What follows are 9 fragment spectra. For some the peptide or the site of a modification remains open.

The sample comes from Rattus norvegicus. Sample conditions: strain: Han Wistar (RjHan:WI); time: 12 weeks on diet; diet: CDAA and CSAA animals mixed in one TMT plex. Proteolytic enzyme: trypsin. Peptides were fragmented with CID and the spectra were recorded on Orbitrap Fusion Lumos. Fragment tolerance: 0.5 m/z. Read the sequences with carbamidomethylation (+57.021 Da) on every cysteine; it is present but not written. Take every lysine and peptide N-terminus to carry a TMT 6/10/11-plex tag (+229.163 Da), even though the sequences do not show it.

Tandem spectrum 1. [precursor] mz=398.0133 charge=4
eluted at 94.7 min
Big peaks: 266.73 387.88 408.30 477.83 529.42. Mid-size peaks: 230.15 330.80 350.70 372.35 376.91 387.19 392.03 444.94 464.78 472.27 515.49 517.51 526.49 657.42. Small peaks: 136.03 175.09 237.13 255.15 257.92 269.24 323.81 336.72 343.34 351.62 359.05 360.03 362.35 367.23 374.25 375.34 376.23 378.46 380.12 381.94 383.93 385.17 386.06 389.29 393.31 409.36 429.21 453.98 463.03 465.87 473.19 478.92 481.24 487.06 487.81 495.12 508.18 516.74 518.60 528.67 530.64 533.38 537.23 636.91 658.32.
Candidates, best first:
- IKDLEKR: 0.50
- LKDLEKR: 0.50
Leucine and isoleucine cannot be told apart here.
Assignments (best match): 175.09 (y1); 266.73 (y2^2+); 343.34 (b1); 387.88 (y4^2+); 408.30 (b3^2+); 464.78 (b4^2+); 472.27 (b6^3+); 529.42 (b5^2+)

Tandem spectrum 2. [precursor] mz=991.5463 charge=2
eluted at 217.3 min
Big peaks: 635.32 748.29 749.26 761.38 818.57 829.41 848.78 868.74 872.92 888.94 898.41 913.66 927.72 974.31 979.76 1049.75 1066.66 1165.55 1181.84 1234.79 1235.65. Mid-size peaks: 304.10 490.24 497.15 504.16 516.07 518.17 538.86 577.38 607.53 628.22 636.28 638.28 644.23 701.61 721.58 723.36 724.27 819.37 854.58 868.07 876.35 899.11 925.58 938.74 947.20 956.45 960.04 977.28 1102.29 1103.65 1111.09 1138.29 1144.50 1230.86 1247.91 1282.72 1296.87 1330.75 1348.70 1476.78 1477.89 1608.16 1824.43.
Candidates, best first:
- YIELPFGDEEALK: 0.85
- none of these: 0.15
Assignments: 607.53 (a3); 635.32 (b3); 636.28 (b3 isotope); 748.29 (b4); 818.57 (y5); 1049.75 (b7); 1234.79 (y9); 1235.65 (y9 isotope); 1330.75 (y10-NH3); 1476.78 (y11); 1477.89 (y11 isotope)

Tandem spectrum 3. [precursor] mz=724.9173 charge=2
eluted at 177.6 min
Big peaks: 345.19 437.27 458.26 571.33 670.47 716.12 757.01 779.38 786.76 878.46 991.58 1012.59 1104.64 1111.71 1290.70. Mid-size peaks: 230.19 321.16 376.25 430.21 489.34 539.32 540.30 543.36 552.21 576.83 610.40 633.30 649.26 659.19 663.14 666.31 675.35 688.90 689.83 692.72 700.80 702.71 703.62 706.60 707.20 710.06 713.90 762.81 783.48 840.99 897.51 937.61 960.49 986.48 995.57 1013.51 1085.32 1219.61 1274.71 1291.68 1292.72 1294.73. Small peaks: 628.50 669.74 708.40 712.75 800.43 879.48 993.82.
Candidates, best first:
- DLIVLNDVYR: 0.99
Assignments: 321.16 (y2-NH3); 345.19 (b1); 430.21 (a2); 437.27 (y3); 458.26 (b2); 543.36 (a3); 552.21 (y4); 571.33 (b3); 649.26 (y5-NH3); 666.31 (y5); 670.47 (b4); 716.12 (prec-H2O^2+); 779.38 (y6); 783.48 (b5); 878.46 (y7); 897.51 (b6); 991.58 (y8); 995.57 (b7-NH3); 1012.59 (b7); 1013.51 (b7 isotope); 1104.64 (y9); 1111.71 (b8); 1274.71 (b9)

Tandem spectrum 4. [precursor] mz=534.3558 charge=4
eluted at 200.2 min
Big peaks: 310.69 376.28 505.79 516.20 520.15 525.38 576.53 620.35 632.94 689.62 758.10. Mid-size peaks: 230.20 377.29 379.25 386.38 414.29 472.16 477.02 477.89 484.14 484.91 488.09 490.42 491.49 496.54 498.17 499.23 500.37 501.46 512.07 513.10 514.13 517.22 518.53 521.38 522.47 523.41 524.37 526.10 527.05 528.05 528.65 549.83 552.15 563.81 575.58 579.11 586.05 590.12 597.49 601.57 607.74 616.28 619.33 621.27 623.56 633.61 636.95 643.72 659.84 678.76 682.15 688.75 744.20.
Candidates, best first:
- AKLPLGLLLHPFK: 0.99
Assignments: 310.69 (y3^2+); 376.28 (y1); 377.29 (y1 isotope); 386.38 (b3^2+); 505.79 (b10^3+); 520.15 (b6^2+); 523.41 (y2); 576.53 (b7^2+); 620.35 (y3); 621.27 (y3 isotope); 632.94 (b8^2+); 689.62 (b9^2+); 758.10 (b10^2+)

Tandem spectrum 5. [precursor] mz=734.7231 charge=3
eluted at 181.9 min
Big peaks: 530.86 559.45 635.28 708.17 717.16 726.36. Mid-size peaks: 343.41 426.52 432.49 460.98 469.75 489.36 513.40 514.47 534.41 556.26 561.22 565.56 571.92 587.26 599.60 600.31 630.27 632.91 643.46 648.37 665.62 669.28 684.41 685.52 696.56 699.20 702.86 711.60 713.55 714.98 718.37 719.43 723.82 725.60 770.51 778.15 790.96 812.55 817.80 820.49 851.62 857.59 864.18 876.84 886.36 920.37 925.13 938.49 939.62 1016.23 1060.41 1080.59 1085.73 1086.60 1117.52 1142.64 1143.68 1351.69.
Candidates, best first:
- VLAPQISFGPEVSSEEQR: 0.90
Assignments: 513.40 (b3); 530.86 (y9^2+); 559.45 (y10^2+); 561.22 (y4); 571.92 (b9^2+); 630.27 (y5-H2O); 632.91 (y11^2+); 648.37 (y5); 723.82 (y13-H2O^2+); 725.60 (b12-H2O^2+); 778.15 (b13^2+); 812.55 (b14-H2O^2+); 851.62 (b6); 938.49 (b7); 939.62 (b7 isotope); 1060.41 (y9); 1085.73 (b8); 1086.60 (b8 isotope); 1117.52 (y10); 1142.64 (b9); 1143.68 (b9 isotope); 1351.69 (y12)

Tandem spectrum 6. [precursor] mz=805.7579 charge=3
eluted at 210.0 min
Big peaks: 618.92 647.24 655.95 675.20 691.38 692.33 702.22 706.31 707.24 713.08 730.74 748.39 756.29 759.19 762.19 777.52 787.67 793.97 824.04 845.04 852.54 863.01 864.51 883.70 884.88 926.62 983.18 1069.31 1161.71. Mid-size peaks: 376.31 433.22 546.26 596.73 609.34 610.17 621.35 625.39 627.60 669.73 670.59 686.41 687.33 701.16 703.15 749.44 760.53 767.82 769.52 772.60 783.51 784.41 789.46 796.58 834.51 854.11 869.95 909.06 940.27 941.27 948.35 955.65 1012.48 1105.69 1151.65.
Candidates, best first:
- M[Oxidation]AGSVPPALQLEDLTTLEER: 0.90
Assignments: 433.22 (y3); 546.26 (y4); 610.17 (y10^2+); 647.24 (y5); 655.95 (b11^2+); 691.38 (b5); 730.74 (y12^2+); 748.39 (y6); 834.51 (b14^2+); 863.01 (y15^2+); 884.88 (b15^2+); 926.62 (b16-H2O^2+); 983.18 (b17-H2O^2+); 1105.69 (y9)

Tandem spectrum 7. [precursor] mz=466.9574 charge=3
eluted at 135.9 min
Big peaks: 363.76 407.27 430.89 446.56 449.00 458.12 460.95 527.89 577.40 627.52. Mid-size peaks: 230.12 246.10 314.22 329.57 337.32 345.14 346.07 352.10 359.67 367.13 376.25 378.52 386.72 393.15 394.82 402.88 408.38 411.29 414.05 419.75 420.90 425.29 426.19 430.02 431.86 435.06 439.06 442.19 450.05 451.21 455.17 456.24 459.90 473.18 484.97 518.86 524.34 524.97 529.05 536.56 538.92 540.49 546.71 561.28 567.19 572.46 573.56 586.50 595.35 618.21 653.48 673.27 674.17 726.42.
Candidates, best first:
- AVVQVSQIVAR: 0.99
Assignments: 246.10 (y2); 337.32 (y6^2+); 345.14 (y3); 363.76 (b5^2+); 386.72 (y7^2+); 407.27 (b6^2+); 458.12 (y4); 460.95 (prec-H2O^3+); 527.89 (b8^2+); 577.40 (b9^2+); 627.52 (b4); 673.27 (y6); 726.42 (b5)

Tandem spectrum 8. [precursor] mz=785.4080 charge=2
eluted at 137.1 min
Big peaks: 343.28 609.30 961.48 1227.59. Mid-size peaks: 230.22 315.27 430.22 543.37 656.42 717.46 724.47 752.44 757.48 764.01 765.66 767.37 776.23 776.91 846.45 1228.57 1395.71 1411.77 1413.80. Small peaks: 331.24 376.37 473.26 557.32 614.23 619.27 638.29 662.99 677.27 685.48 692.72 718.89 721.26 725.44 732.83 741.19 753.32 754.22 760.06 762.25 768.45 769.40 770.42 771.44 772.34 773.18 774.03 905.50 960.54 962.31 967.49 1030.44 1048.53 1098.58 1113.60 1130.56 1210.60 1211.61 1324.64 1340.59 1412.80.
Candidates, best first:
- LPYNEDSYLAR: 0.99
Assignments: 315.27 (a1); 343.28 (b1); 609.30 (y5); 717.46 (b4); 724.47 (y6); 725.44 (y6 isotope); 776.23 (prec-H2O^2+); 846.45 (b5); 961.48 (b6); 962.31 (b6 isotope); 967.49 (y8); 1030.44 (b7-H2O); 1048.53 (b7); 1130.56 (y9); 1210.60 (y10-NH3); 1211.61 (b8); 1227.59 (y10); 1228.57 (y10 isotope); 1324.64 (b9); 1395.71 (b10)

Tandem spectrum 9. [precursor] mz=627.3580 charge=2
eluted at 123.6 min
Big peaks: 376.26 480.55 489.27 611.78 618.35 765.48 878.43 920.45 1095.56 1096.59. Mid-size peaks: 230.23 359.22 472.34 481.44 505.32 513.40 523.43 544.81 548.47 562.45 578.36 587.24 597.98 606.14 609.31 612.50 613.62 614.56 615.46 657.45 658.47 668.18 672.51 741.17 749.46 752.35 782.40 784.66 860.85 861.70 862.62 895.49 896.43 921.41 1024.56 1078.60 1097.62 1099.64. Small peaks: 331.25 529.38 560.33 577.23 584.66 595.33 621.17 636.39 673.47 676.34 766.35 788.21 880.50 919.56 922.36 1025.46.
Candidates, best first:
- GSDFLEK: 0.98
Assignments: 359.22 (y1-NH3); 376.26 (y1); 489.27 (b3); 505.32 (y2); 636.39 (b4); 749.46 (b5); 765.48 (y4); 766.35 (y4 isotope); 878.43 (b6); 880.50 (y5)